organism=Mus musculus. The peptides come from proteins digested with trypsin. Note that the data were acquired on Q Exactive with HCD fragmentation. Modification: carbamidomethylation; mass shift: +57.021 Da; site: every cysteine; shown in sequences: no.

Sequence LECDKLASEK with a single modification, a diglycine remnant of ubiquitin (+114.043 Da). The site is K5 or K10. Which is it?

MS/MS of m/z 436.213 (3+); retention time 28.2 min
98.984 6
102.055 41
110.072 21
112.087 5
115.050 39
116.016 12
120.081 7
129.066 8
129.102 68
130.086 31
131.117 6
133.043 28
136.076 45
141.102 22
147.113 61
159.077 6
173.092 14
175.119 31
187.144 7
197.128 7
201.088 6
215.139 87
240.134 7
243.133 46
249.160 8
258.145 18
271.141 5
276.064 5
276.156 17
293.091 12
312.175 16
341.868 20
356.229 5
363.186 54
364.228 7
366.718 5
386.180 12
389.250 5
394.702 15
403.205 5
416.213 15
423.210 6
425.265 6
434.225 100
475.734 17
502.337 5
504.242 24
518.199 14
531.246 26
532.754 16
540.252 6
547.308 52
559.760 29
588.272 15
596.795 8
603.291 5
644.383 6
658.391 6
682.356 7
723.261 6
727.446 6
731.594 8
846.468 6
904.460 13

Answer: K5 (LECDK[GG]LASEK). With the modification on K5 there is a fit to y1 at 147.113, y3 at 363.186 and y4 at 434.225; with it on K10 there is not.

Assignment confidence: 0.99
Identified fragments:
102.055,immonium E
129.102,y1-H2O
130.086,y1-NH3
133.043,immonium C(cam)
147.113,y1
159.077,int AS
173.092,y3-H2O++
215.139,a2
243.133,b2
258.145,y2-H2O
276.064,int CD
276.156,y2
356.229,int K[GG]L
363.186,y3
416.213,y4-H2O
434.225,y4
518.199,int CDK[GG]
532.754,y8++
547.308,y5
588.272,y9-H2O++